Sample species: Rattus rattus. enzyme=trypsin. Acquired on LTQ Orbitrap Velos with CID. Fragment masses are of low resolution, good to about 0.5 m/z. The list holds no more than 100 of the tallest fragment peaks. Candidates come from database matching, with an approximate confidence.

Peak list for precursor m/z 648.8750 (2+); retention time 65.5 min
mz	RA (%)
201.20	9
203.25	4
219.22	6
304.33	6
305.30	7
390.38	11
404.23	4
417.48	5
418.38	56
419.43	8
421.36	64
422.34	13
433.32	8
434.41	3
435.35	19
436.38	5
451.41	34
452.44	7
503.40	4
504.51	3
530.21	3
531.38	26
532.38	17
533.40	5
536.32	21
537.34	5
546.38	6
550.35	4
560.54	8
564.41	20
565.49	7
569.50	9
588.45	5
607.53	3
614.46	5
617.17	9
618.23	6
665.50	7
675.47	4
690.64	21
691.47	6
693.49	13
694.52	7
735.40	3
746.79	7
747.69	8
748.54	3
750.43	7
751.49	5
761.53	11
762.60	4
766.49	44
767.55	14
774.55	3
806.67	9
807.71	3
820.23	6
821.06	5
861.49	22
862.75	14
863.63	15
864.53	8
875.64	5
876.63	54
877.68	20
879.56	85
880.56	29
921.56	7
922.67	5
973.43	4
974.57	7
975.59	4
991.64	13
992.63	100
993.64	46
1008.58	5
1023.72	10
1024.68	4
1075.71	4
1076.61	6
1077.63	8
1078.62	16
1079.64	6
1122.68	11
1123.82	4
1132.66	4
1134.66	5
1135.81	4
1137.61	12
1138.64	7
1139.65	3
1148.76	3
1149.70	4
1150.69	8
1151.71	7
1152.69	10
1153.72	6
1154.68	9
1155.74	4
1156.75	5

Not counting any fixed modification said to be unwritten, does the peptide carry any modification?
Yes, an iTRAQ 8-plex tag on the N-terminus.

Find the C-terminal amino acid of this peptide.
It is arginine (R).

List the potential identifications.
{"(itraq8)-LITEDFVR": "99%"}

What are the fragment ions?
- y3 +FVR, 421.36
- y4 +D, 536.32
- y5 +E, 665.50
- y6 +T, 766.49
- y7 +I, 879.56
- b1 +(itraq8)-L, 418.38
- b2 +I, 531.38
- b4 +TE, 761.53
- b5 +D, 876.63
- b6 +F, 1023.72
- b7 +V, 1122.68
- y7-H2O, 861.49
- b3-H2O, 614.46
- a1, 390.38
- a2, 503.40
- b1 13C, 419.43
- y3 13C, 422.34
- y4 13C, 537.34
- b4 13C, 762.60
- y6 13C, 767.55
- b5 13C, 877.68
- y7 13C, 880.56
- b6 13C, 1024.68
- b7 13C, 1123.82

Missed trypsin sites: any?
There are none.

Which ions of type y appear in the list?
y3, y4, y5, y6 and y7.

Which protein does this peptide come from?
Ndnl2 protein (Nsmce3, Q4KM72, Rattus norvegicus), residues 223 to 230 (other genes whose proteins hold it: 1).